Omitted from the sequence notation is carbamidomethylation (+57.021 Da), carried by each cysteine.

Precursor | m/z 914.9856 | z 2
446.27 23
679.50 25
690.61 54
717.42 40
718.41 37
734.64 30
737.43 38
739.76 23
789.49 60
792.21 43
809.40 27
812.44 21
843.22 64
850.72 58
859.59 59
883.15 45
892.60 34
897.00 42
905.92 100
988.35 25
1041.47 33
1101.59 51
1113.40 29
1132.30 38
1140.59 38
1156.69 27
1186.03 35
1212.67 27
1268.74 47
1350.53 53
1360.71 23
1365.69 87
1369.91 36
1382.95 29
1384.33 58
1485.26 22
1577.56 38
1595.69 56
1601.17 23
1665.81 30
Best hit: EVQLEELEAARDLVSK, probability 0.99
Formula: C78H133N21O29 | Monoisotopic mass: 1827.9578 Da | Mass error: -0.6 ppm | Bond coverage: 9 of 15 | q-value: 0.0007 | Organism: Homo sapiens | Precursor neutral mass: 1827.957 Da | Order not shown by the fragments: V2-E6, L13-V14, S15-K16
Peak annotations: y(4) (446.27), y(6) (717.42), y(15)++ (850.72), y(8) (859.59), precursor-H2O++ (905.92), y(9) (988.35), b(9) (1041.47), y(10) (1101.59), y(11)-H2O (1212.67), b(11) (1268.74), b(12)-H2O (1365.69), b(14) (1595.69), b(15)-NH3 (1665.81)

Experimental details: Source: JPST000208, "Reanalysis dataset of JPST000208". Sample source (organism): Homo sapiens. Experimental condition: material: cultured cells; health: colorectal cancer; mixed cell lines: SW480 (non-metastatic) and SW620 (metastatic). Protease for the digest: trypsin. The mass spectrometer used for acquisition was LTQ Orbitrap Velos. Fragments were measured at unit resolution, so match them within 0.5 m/z.